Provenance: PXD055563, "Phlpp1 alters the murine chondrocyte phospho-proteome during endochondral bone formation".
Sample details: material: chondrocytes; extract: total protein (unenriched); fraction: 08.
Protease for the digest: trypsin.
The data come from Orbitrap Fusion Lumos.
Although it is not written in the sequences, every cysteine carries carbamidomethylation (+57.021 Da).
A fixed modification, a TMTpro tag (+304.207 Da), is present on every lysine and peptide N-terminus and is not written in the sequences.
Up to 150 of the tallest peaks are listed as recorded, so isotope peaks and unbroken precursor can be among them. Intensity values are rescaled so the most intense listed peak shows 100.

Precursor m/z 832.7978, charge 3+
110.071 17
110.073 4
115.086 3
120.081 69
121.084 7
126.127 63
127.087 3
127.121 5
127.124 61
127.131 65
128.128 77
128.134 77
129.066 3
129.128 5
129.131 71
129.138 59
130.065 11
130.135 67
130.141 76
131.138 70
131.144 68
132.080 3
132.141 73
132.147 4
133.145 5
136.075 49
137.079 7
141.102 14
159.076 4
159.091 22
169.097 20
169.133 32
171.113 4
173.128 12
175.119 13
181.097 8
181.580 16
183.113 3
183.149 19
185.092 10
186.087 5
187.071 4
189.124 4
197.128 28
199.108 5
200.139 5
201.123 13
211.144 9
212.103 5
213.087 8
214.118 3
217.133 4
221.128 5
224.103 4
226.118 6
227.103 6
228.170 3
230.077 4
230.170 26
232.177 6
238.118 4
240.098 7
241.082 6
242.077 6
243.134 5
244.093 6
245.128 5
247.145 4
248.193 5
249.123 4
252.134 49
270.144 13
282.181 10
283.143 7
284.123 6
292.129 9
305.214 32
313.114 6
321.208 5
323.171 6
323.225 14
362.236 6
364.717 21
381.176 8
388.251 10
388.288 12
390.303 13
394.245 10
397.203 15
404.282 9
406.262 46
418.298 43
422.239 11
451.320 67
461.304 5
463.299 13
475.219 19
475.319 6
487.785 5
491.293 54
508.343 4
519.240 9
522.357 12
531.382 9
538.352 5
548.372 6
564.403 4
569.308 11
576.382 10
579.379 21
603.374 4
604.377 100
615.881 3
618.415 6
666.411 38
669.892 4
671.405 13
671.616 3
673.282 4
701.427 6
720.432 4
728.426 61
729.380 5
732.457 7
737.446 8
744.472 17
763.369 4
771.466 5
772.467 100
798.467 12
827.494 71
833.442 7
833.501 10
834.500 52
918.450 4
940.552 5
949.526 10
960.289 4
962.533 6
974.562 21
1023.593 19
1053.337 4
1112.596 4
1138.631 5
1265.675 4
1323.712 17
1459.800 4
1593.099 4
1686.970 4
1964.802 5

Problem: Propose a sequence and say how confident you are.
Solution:
1) WLPAPATFPVYDPASGAK (near certain, 99%)

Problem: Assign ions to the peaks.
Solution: 451.320 [y1+] | 522.357 [y2+] | 579.379 [y3+] | 666.411 [y4+] | 737.446 [y5+] | 834.500 [y6+] | 949.526 [y7+] | 1112.596 [y8+] | 491.293 [b1+] | 604.377 [b2+] | 701.427 [b3+] | 772.467 [b4+] | 940.552 [b6+] | 1023.593 [b7-H2O+] | 463.299 [a1+] | 576.382 [a2+] | 744.472 [a4+] | 252.134 [internal-PAT-H2O] | 270.144 [internal-PAT] | 282.181 [internal-LPA] | 284.123 [internal-DPA] | 475.219 [internal-PVYD] | 120.081 [immonium F] | 136.075 [immonium Y] | 159.091 [immonium W] | 305.214 [tag ion] | 126.127 [reporter] | 127.121 [reporter] | 127.124 [reporter] | 127.131 [reporter] | 128.128 [reporter] | 128.134 [reporter] | 129.128 [reporter] | 129.131 [reporter] | 129.138 [reporter] | 130.135 [reporter] | 130.141 [reporter] | 131.138 [reporter] | 131.144 [reporter] | 132.141 [reporter] | 132.147 [reporter] | 133.145 [reporter] | 121.084 [immonium F isotope] | 137.079 [immonium Y isotope]

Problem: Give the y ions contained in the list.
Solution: y1, y2, y3, y4, y5, y6, y7 and y8.